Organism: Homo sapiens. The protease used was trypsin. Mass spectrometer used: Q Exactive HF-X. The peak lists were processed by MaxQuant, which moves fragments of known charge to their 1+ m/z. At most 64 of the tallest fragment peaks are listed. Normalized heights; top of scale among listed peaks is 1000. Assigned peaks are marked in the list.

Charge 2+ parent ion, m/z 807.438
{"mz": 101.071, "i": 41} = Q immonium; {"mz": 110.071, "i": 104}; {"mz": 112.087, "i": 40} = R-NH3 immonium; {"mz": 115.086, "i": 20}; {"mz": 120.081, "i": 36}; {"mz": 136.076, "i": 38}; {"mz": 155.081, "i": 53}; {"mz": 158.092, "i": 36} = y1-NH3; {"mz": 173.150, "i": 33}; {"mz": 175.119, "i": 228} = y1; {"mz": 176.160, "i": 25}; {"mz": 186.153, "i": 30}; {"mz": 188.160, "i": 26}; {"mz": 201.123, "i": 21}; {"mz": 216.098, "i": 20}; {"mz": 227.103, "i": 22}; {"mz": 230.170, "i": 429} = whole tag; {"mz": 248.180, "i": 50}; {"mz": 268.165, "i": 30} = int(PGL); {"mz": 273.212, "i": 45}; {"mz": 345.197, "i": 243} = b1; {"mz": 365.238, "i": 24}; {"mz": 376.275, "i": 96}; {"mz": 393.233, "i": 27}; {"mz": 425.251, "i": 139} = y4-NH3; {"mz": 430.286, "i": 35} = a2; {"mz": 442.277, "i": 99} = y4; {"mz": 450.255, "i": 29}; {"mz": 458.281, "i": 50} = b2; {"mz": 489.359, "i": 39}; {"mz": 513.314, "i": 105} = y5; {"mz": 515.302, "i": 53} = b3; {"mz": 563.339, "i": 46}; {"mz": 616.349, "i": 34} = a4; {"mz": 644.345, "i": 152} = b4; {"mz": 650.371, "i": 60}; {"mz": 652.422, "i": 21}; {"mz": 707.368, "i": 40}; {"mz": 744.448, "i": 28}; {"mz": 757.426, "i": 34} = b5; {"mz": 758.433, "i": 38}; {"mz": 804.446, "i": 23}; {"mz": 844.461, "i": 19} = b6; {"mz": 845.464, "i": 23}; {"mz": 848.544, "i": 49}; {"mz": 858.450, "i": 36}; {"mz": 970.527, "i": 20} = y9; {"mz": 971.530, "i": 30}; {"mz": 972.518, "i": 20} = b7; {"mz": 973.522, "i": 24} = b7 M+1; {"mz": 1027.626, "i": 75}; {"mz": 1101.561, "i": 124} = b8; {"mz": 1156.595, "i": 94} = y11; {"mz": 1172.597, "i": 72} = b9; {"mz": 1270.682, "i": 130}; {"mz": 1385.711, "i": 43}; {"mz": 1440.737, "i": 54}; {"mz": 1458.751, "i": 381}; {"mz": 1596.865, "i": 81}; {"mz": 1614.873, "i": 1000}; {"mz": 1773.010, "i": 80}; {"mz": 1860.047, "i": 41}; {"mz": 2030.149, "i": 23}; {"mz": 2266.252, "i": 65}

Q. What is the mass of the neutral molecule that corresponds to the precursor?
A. Computed: 1612.861 Da. Method: (m/z − 1.00728) × 2.

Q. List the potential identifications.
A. [TMT6plex]-DLGELSQEAPGLR - 99%